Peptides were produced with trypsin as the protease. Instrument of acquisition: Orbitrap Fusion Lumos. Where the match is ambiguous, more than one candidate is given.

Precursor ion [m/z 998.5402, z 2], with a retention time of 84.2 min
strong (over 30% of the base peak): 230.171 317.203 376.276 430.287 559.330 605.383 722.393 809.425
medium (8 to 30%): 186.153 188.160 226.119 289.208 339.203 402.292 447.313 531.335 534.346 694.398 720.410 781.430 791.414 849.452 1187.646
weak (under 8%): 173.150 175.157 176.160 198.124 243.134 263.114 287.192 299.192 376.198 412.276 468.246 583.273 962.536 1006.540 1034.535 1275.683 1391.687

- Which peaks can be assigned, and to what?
  m/z 376.276: y1+ +K(+229.16)
m/z 447.313: y2+ +A
m/z 534.346: y3+ +S
m/z 605.383: y4+ +A
m/z 720.410: y5+ +D
m/z 849.452: y6+ +E
m/z 962.536: y7+ +L
m/z 1187.646: y9+ +PQ
m/z 317.203: b1+ +(+229.16)-S
m/z 430.287: b2+ +I
m/z 559.330: b3+ +E
m/z 722.393: b4+ +Y
m/z 809.425: b5+ +S
m/z 1034.535: b7+ +PQ
m/z 1391.687: b10+ +LED
m/z 412.276: b2-H2O+
m/z 791.414: b5-H2O+
m/z 289.208: a1+
m/z 402.292: a2+
m/z 531.335: a3+
m/z 694.398: a4+
m/z 781.430: a5+
m/z 1006.540: a7+
m/z 198.124: PQ-CO internal
m/z 226.119: PQ internal
m/z 243.134: IE internal
m/z 339.203: PQL internal
m/z 468.246: PQLE internal
m/z 583.273: PQLED internal
m/z 230.171: tag ion

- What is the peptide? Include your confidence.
  #1 (+229.16)-SIEYSPQLEDASAK(+229.16), probability 0.99

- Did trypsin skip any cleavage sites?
  Zero missed sites.

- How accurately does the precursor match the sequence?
  Error +4.6 ppm vs. calculated m/z 998.5356.